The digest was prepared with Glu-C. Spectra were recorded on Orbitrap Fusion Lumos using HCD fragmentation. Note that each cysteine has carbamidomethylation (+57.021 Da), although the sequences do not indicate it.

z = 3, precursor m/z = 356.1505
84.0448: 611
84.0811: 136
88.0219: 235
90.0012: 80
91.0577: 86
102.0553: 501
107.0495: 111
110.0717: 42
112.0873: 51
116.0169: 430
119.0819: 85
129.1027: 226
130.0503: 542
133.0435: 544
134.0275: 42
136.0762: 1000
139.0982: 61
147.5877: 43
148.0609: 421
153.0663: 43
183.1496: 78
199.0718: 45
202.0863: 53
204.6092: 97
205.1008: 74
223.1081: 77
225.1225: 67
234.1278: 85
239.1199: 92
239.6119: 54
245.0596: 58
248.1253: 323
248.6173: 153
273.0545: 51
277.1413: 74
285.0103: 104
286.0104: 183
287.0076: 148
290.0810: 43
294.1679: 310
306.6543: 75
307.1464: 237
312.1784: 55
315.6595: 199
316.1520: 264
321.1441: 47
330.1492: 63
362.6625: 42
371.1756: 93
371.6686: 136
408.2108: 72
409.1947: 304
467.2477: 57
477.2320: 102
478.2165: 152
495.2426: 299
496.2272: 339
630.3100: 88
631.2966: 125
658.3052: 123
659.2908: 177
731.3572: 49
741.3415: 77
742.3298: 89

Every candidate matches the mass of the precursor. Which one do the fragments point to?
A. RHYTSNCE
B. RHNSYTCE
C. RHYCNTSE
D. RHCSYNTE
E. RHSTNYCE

The answer is B, RHNSYTCE. Matched b and y fragment ions: 3 for A, 8 for B, 3 for C, 3 for D and 3 for E.

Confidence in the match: 99%
Fragment matches: 84.0448: immonium E-H2O | 102.0553: immonium E | 110.0717: immonium H | 112.0873: immonium R-NH3 | 130.0503: y1-H2O | 133.0435: immonium C(cam) | 136.0762: immonium Y | 147.5877: b2++ | 148.0609: y1 | 204.6092: b3++ | 239.1199: b4-H2O++ | 239.6119: b4-NH3++ | 248.1253: b4++ | 277.1413: b2-NH3 | 290.0810: y2-H2O | 294.1679: b2 | 321.1441: b5-NH3++ | 371.1756: b6-H2O++ | 371.6686: b6-NH3++ | 408.2108: b3 | 467.2477: a4 | 477.2320: b4-H2O | 478.2165: b4-NH3 | 495.2426: b4 | 630.3100: a5 | 658.3052: b5 | 741.3415: b6-H2O | 742.3298: b6-NH3